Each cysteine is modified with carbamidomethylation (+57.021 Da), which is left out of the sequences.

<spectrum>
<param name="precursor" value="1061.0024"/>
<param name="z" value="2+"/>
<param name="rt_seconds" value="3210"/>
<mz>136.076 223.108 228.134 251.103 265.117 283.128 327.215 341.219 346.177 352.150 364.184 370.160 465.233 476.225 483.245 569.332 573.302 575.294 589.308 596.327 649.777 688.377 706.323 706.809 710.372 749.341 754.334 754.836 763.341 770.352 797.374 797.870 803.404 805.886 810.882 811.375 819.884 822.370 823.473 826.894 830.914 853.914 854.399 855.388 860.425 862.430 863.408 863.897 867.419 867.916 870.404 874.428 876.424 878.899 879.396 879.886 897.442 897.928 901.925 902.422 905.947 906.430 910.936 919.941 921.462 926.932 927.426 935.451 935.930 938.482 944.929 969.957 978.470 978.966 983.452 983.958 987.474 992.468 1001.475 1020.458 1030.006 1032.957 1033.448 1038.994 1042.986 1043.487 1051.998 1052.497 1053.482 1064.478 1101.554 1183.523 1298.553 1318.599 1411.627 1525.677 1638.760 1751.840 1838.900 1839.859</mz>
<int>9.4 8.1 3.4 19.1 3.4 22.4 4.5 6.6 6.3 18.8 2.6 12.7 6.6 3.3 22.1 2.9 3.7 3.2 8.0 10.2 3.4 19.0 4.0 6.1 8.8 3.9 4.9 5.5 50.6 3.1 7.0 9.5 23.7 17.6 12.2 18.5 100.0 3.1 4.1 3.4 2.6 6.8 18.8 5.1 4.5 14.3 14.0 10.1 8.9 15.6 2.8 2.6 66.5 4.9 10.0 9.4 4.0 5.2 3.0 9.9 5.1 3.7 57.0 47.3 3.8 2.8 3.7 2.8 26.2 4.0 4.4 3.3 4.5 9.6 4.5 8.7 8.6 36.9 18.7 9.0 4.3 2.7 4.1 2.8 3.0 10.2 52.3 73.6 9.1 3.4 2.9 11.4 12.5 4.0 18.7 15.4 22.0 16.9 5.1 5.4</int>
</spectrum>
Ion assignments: 283.128 y2, 370.160 y3, 483.245 y4, 596.327 y5, 710.372 y6, 938.482 y8, 1101.554 y9, 1318.599 y11, 327.215 b3, 589.308 b5, 688.377 b6, 803.404 b7, 860.425 b8, 1020.458 b9, 1183.523 b10, 1298.553 b11, 649.777 b11 2+, 1411.627 b12, 706.323 b12 2+, 1525.677 b13, 763.341 b13 2+, 1638.760 b14, 819.884 b14 2+, 1751.840 b15, 876.424 b15 2+, 919.941 b16 2+, 1001.475 b17 2+, 265.117 y2-H2O, 352.150 y3-H2O, 465.233 y4-H2O, 921.462 y8-NH3, 754.334 b13-H2O 2+, 754.836 b13-NH3 2+, 810.882 b14-H2O 2+, 811.375 b14-NH3 2+, 867.419 b15-H2O 2+, 867.916 b15-NH3 2+, 910.936 b16-H2O 2+, 992.468 b17-H2O 2+, 1051.998 precursor-H2O 2+, 1052.497 precursor-NH3 2+, 223.108 internal-SY-CO, 228.134 internal-LN, 251.103 internal-SY, 341.219 internal-LNL, 346.177 internal-LSY-H2O, 364.184 internal-LSY, 476.225 internal-GRFD, 136.076 imm Y
Hits:
1. IGRFDVDGCYDLNLLSYT, 0.99
Mods: only the fixed ones; Calculated monoisotopic mass: 2119.9885 Da; Matched intensity: 74%; Neutral mass: 2119.990 Da

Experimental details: Recorded for this sample: run type: standard. The experiment used HCD for fragmentation. Source: synthetic peptides.